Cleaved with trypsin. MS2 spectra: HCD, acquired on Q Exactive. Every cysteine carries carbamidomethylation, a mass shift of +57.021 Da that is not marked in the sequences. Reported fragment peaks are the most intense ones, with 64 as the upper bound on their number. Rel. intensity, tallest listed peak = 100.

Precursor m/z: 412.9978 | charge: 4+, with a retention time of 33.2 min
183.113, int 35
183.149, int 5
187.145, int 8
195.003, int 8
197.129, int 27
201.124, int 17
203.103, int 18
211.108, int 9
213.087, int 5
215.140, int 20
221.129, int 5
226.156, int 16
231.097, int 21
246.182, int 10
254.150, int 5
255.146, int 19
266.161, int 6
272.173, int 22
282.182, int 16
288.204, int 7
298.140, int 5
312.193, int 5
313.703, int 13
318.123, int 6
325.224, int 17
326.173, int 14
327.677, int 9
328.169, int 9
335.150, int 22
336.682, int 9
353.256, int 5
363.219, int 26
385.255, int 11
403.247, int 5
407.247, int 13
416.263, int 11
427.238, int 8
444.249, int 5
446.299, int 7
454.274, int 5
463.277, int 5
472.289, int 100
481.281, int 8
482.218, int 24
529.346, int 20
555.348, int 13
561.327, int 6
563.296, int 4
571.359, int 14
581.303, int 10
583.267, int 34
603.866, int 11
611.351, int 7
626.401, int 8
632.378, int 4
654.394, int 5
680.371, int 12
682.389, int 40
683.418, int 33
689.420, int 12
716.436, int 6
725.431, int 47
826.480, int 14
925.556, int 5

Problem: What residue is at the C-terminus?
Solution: Lysine (K).

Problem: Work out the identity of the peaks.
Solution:
ion	m/z
a2	187.15
b2-18	197.13
b2	215.14
y2	246.18
b3-18	326.17
y4	446.30
y8-18^2	454.27
y8^2	463.28
y5	561.33
y11^2	603.87
y6	689.42
y7	826.48
y8	925.56

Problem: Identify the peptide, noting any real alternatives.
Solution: {"LTEVPALVHKDTVVK": "99%"}

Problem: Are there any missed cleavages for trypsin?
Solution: Yes, 1; the enzyme did not cut after K10.

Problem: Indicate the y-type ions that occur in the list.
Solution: y2, y4, y5, y6, y7, y8 and y11.

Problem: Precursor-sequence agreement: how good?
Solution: The computed m/z is 412.9963; the error is therefore +3.7 ppm.

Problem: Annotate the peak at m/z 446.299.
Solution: m/z 446.299, ion y4, the last 4 residues (TVVK), charge 1+.